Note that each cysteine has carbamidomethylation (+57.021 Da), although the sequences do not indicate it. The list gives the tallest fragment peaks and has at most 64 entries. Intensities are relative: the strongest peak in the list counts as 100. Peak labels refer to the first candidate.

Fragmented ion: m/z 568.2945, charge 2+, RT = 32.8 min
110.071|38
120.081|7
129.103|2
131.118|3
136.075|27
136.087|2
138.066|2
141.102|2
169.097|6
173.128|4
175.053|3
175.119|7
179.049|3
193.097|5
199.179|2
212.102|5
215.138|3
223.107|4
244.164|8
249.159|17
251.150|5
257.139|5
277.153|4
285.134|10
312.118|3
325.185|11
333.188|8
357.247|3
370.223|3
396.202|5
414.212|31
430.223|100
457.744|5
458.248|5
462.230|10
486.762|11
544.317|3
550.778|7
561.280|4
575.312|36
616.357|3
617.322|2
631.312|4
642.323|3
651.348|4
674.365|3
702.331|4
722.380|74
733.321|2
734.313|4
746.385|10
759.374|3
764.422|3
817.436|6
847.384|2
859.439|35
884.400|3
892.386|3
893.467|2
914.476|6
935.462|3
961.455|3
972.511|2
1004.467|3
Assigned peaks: y(1)+ +R (175.119); y(3)+ +GT (333.188); y(4)+ +E (462.230); y(5)+ +L (575.312); y(6)+ +F (722.380); y(7)+ +H (859.439); y(7)++ (430.223); y(8)+ +L (972.511); y(8)++ (486.762); b(2)+ +YL (277.153); b(3)+ +H (414.212); b(4)+ +F (561.280); b(5)+ +L (674.365); y(4)-NH3++ (223.107); b(3)-H2O+ (396.202); a(2)+ (249.159); int. LH (251.150); int. HF-CO (257.139); int. HF (285.134); H immonium (110.071); F immonium (120.081); Y immonium (136.075)
Ranking:
1. YLHFLEGTR (secure)
PTMs: none
Elemental formula: C53H78N14O14
Theoretical neutral mass: 1134.5822 Da
Error: -6.8 ppm
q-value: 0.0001
From protein: Alpha-N-acetylgalactosaminide alpha-2,6-sialyltransferase 1 (ST6GALNAC1, Q9NSC7)
Taxon: Homo sapiens
Measured neutral mass: 1134.574 Da
Residues the ladder does not order: G7-T8

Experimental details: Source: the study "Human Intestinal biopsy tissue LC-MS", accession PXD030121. Source organism: Homo sapiens. Biopsy ground in liquid nitrogen, TCA/acetone precipitation, urea solubilisation, reduction/alkylation, trypsin digestion; EASY-nLC 1200 nanoflow LC, Orbitrap Exploris 480, label-free. Sample details: material: colon biopsy tissue; clinical group: severe ulcerative colitis; treatment: none (no infliximab history). Digestion protease: trypsin. Note that the data were acquired on Orbitrap Exploris 480 with HCD fragmentation.